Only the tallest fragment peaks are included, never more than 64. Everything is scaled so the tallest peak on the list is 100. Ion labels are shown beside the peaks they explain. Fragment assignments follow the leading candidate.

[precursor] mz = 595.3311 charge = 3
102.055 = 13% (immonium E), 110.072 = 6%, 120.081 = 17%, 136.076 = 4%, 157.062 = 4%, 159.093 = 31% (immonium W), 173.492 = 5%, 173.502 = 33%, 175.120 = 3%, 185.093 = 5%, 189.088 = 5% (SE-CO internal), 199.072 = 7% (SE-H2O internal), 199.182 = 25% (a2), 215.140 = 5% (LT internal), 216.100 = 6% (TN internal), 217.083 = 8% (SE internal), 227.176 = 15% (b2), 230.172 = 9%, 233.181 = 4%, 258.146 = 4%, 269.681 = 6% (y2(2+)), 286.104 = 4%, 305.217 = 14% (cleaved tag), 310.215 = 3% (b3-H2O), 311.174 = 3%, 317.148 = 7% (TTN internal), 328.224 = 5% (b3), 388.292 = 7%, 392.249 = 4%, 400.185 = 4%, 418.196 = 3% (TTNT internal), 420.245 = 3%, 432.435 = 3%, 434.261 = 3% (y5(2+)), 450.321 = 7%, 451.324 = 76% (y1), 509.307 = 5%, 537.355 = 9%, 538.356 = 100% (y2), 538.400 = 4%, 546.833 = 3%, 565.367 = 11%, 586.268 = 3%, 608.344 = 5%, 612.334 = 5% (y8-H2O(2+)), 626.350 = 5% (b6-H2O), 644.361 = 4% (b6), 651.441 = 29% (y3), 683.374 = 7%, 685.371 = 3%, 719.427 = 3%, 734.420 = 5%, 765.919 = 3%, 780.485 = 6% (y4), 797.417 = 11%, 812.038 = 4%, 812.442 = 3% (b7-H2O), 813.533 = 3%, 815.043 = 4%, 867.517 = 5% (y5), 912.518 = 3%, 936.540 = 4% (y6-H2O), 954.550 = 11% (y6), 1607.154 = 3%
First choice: ILTTNTWSSELSK[TMTpro]
Confidence: very high
Matched intensity: 65%
Bonds covered: 9 of 12
Organism: Mus musculus
Observed mass: 1782.971 Da
Order taken from the database: T4-T6

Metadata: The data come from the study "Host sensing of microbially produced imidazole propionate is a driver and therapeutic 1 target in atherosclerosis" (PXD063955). Source species: Mus musculus. Digestion enzyme: trypsin. For these measurements the instrument was Orbitrap Fusion and fragmentation was done by HCD.